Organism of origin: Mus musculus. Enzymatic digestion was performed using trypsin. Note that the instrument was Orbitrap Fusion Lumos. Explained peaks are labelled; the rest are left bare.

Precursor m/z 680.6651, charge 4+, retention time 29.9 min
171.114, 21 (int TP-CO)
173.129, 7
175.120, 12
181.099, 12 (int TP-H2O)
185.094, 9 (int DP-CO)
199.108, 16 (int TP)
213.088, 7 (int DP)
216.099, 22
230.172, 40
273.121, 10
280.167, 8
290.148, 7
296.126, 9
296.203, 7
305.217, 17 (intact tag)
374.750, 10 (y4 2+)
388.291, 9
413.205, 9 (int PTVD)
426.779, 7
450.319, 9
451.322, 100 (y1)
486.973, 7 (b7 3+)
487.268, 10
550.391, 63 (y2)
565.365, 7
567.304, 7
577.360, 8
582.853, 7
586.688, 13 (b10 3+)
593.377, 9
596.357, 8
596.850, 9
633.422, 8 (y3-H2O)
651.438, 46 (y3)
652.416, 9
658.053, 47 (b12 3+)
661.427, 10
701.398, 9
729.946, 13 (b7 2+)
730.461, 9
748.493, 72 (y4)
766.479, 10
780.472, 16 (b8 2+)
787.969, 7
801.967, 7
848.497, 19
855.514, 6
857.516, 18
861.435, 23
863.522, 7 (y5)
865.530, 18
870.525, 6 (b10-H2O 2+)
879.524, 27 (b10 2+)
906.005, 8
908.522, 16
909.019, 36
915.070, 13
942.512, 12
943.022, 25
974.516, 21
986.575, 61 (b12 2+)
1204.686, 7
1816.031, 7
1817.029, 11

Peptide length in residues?
It has 16 residues.

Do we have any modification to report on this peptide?
Yes. Modification entry: a TMTpro tag on the N-terminus, a TMTpro tag on K1 and a TMTpro tag on K16.

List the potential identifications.
1) [TMTpro]-K[TMTpro]LERPPETPTVDPTVK[TMTpro] (prob. 99%)